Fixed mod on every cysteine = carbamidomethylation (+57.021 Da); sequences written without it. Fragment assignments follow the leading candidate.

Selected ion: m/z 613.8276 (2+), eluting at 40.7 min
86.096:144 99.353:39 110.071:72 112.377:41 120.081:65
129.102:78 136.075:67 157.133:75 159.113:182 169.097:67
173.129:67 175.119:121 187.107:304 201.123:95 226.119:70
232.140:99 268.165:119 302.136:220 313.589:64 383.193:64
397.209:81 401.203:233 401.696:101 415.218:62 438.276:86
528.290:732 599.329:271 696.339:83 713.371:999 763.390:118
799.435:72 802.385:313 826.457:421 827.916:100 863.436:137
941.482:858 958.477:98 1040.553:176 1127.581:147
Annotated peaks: imm. L/I (86.10), a2 (159.11), b2-H2O (169.10), y1 (175.12), b2 (187.11), int(PQ) (226.12), y2 (232.14), b3-H2O (268.17), int(SVD) (302.14), b4-H2O (383.19), b4 (401.20), int(SVDI) (415.22), y5 (528.29), y6 (599.33), y7-NH3 (696.34), y7 (713.37), y8 (826.46), y9 (941.48), y10 (1040.55), y11 (1127.58)
Sequence: VSVDINAPQAGR
Confidence in the match: 99%
Modifications: none
Molecular formula: C51H87N17O18
Precursor mass error: -0.7 ppm
Share of listed intensity explained: 75%
Cleavages seen: 9 of 11
Taxon: Toxoplasma gondii
Measured neutral mass: 1225.641 Da

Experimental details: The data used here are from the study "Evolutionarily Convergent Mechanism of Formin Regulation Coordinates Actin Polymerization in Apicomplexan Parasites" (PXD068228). Material from Toxoplasma gondii ME49 was analysed. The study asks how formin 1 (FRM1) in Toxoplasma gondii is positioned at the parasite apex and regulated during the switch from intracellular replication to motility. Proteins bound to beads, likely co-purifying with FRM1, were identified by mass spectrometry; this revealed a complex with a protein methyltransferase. Experimental condition: strain: ME49; extract: in-gel tryptic digest. Peptides were generated by digestion with trypsin. The data come from Orbitrap Eclipse.